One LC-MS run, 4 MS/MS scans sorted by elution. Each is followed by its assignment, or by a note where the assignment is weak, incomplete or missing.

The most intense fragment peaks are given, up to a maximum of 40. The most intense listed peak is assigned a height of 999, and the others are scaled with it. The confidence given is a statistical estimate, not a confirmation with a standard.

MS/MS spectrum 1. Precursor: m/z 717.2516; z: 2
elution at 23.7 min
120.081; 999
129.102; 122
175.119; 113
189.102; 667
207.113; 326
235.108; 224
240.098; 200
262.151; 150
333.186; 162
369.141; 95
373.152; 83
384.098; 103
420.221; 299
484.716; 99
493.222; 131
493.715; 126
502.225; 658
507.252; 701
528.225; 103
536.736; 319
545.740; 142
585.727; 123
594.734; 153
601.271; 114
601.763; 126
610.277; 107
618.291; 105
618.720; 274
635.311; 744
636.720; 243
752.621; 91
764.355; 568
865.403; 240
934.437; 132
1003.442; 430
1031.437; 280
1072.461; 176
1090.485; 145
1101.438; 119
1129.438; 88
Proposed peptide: FSS(ph)S(ph)TEQSSASR [good]
Molecular formula: C50H82N16O29P2
Precursor error: -1.6 ppm
Matched intensity: 47%
What each peak is:
175.119: y(1)
262.151: y(2)
333.186: y(3)
420.221: y(4)
507.252: y(5)
635.311: y(6)
764.355: y(7)
865.403: y(8)
235.108: b(2)
594.734: y(11)-H3PO4²⁺
384.098: b(3)-H2O
207.113: a(2)
120.081: imm(F)

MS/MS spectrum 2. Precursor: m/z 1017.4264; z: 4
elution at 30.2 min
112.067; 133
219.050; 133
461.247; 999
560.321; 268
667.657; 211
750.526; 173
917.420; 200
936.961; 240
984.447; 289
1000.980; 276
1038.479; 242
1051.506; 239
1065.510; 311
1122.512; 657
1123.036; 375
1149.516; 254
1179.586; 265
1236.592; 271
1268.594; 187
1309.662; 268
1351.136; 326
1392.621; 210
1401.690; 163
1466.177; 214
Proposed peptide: TGGIGDSRPPSFHPHAGGGSQENLDNDTET(ph)DS(ph)LVSAQR [tentative]; TGGIGDSRPPSFHPHAGGGSQENLDNDT(ph)ETDS(ph)LVSAQR [speculative]
What each peak is, taking the likeliest candidate:
461.247: y(4)
560.321: y(5)
1309.662: b(13)
936.961: b(20)²⁺
1000.980: b(21)²⁺
667.657: b(21)³⁺
1065.510: b(22)²⁺
1122.512: b(23)²⁺
1236.592: b(25)²⁺
1351.136: b(27)²⁺
1466.177: b(29)²⁺
1038.479: y(9)-H3PO4
1392.621: b(28)-H2O²⁺

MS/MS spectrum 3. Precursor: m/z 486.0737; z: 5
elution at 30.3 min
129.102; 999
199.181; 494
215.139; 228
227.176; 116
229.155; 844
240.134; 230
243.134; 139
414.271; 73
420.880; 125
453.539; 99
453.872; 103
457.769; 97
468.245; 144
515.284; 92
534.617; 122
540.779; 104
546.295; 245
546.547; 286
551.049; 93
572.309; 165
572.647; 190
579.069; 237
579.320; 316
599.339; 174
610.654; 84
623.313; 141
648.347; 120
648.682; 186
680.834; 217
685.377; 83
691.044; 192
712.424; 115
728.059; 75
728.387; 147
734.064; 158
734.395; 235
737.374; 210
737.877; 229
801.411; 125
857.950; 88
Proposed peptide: TLLDRVKLESPTVSTLTPSSPGK [tentative]
What each peak is:
572.309: y(6)
215.139: b(2)
599.339: b(5)
129.102: y(1)-H2O

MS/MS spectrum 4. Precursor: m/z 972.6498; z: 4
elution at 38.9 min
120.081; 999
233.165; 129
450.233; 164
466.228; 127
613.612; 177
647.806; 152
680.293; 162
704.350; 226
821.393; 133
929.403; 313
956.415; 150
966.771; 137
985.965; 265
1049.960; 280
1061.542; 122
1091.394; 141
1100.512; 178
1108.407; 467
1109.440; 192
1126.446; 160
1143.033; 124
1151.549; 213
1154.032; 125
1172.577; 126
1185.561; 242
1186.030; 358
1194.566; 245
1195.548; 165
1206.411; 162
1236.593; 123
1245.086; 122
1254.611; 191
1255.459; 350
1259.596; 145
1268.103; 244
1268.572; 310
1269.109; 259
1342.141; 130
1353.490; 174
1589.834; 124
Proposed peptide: RREPGGYDSSSTLM(ox)SSELETTSFFDS(ph)DEDDSTSR [tentative]
What each peak is:
450.233: y(4)
680.293: y(6)
1206.411: y(10)
466.228: b(8)²⁺
1049.960: b(19)²⁺
1100.512: b(20)²⁺
1194.566: b(22)²⁺
1268.103: b(23)²⁺
1108.407: y(10)-H3PO4
1255.459: y(11)-H3PO4
1185.561: b(22)-H2O²⁺
1186.030: b(22)-NH3²⁺
120.081: imm(F)

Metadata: Sample source (organism): Homo sapiens. Experimental condition: strain: HEK293T; material: cells, anti-FLAG immunoprecipitate (DVL3 gel band); genotype: FLAG-DVL3 overexpression; treatment: RIPK4 co-expression; extract: TiO2 phosphopeptide enrichment. The protein sample was treated with trypsin for digestion. The instrument in this experiment was LTQ Orbitrap Elite; ions were fragmented by HCD.